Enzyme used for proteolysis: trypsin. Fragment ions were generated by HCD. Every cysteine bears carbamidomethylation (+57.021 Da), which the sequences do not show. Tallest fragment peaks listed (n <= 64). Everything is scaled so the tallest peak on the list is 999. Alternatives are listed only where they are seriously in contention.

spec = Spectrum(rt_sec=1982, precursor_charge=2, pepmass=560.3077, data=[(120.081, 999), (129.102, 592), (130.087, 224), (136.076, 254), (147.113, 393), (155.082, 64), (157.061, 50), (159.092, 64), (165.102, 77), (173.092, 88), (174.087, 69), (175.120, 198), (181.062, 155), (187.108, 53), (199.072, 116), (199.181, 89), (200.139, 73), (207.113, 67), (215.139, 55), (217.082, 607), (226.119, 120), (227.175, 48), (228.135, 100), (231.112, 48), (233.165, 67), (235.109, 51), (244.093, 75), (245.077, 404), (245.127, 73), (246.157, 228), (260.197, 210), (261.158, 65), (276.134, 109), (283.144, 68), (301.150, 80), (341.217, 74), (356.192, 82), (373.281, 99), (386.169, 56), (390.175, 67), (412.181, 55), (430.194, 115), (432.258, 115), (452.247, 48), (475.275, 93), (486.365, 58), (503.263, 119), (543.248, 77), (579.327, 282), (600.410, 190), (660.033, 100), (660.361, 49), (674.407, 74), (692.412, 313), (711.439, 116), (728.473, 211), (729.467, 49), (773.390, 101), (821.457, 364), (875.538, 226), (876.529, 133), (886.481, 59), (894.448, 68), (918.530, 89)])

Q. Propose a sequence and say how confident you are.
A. DEFQNLILK
Conf.: 0.99

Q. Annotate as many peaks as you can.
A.
Imm-F	120.081
y1-H2O	129.102
y1-NH3	130.087
y1	147.113
a2	217.082
b2	245.077
y2	260.197
internal-NLI	341.217
internal-QNL	356.192
y3	373.281
internal-FQN	390.175
y4	486.365
internal-FQNL	503.263
y5	600.410
y6-NH3	711.439
y6	728.473
y7	875.538